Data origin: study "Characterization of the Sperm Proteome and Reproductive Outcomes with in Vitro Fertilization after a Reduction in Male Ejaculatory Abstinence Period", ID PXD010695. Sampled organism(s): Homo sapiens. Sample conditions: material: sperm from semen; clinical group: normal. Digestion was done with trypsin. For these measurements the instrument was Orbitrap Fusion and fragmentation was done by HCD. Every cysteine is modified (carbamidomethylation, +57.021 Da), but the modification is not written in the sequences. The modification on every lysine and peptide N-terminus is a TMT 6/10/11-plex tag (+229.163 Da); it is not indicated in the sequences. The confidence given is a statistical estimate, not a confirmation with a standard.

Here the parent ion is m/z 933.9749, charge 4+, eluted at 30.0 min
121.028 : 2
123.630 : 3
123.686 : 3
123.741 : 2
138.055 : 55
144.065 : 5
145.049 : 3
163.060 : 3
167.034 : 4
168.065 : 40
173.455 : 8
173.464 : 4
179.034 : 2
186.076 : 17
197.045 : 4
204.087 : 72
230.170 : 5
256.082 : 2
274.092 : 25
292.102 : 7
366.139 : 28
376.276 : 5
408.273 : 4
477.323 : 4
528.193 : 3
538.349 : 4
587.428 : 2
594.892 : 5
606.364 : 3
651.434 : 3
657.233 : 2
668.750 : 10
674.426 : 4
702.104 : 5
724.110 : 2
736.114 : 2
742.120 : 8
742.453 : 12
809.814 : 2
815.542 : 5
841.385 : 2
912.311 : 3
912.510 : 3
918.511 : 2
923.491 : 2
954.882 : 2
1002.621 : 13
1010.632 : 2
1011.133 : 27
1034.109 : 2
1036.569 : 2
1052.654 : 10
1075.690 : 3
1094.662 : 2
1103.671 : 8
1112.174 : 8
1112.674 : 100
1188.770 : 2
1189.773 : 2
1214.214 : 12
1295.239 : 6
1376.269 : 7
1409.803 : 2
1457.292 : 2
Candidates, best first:
1) KLDFIILN[Glycan:HexNAc3Hex5NeuAc1]ETK as its M+1 isotope | highly likely, 90%
PTMs: an N-glycan of composition HexNAc3Hex5NeuAc1 on N8; Matched intensity: 80%; Bonds covered: 8 of 10; Protein: Dipeptidyl peptidase 4 (DPP4, P27487); Residues: 513-523; Order taken from the database: L2-D3, F4-I5
Interpreted peaks: 138.055 [oxonium HexNAc fragment]; 144.065 [oxonium HexNAc fragment]; 168.065 [oxonium HexNAc-2H2O]; 186.076 [oxonium HexNAc-H2O]; 204.087 [oxonium HexNAc]; 230.170 [intact tag]; 274.092 [oxonium NeuAc-H2O]; 292.102 [oxonium NeuAc]; 366.139 [oxonium HexHexNAc]; 376.276 [y1]; 408.273 [b3++]; 477.323 [y2]; 528.193 [oxonium Hex2HexNAc]; 538.349 [b5++]; 587.428 [b1]; 594.892 [b6++]; 606.364 [y3]; 651.434 [b7++]; 657.233 [oxonium HexHexNAcNeuAc]; 674.426 [Y0+++]; 742.120 [Y1+++]; 742.453 [Y1+++ M+1]; 809.814 [Y2+++]; 815.542 [b3]; 1011.133 [Y0++]; 1075.690 [b5]; 1112.674 [Y1++]; 1188.770 [b6]; 1189.773 [b6 M+1]; 1214.214 [Y2++]; 1295.239 [Y3++]; 1376.269 [Y4++]; 1457.292 [Y5++]